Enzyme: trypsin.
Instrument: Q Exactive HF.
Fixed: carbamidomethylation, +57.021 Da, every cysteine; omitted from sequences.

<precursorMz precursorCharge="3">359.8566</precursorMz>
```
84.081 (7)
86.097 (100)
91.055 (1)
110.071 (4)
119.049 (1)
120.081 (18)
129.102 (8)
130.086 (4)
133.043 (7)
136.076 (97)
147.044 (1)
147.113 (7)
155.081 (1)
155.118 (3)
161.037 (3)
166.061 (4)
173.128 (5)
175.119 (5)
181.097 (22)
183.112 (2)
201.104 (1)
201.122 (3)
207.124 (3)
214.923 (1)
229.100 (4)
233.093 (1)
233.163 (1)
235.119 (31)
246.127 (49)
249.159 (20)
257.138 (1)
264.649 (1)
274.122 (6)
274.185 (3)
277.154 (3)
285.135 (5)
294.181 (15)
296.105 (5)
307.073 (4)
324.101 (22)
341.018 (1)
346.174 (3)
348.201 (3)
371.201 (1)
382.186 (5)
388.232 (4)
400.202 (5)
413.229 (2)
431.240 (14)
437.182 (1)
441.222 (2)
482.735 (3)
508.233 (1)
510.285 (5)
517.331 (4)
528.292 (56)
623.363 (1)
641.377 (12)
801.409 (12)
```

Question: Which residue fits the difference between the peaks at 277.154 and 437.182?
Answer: The two peaks differ by 160.028; this matches cysteine (C) with carbamidomethylation, residue mass 160.031.

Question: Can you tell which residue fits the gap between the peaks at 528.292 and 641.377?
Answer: The gap equals 113.085 and corresponds to leucine or isoleucine (L/I), which has a residue mass of 113.084.

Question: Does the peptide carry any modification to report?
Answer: The answer is no.

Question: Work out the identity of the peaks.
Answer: 147.113 [y1 +K], 294.181 [y2 +F], 431.240 [y3 +H], 528.292 [y4 +P], 264.649 [y4²⁺], 641.377 [y5 +I], 801.409 [y6 +C], 482.735 [y7²⁺ +Y], 277.154 [b2 +LY], 437.182 [b3 +C], 129.102 [y1-H2O], 130.086 [y1-NH3], 413.229 [y3-H2O], 510.285 [y4-H2O], 249.159 [a2], 207.124 [internal PH-CO], 235.119 [internal PH], 246.127 [internal CI-CO], 257.138 [internal HF-CO], 274.122 [internal CI], 285.135 [internal HF], 296.105 [internal YC-CO], 324.101 [internal YC], 348.201 [internal IPH], 382.186 [internal PHF], 508.233 [internal CIPH], 84.081 [Imm-K-NH3], 86.097 [Imm-L/I], 110.071 [Imm-H], 120.081 [Imm-F], 133.043 [Imm-C(cam)], 136.076 [Imm-Y]

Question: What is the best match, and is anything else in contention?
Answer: LYCIPHFK (0.99)

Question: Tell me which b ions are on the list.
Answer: b2 and b3.

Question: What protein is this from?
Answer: LIM zinc-binding domain-containing protein (A0A7M7QIR6), residues 1458 to 1465 (shared; other genes: 26).

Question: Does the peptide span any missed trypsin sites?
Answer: None present.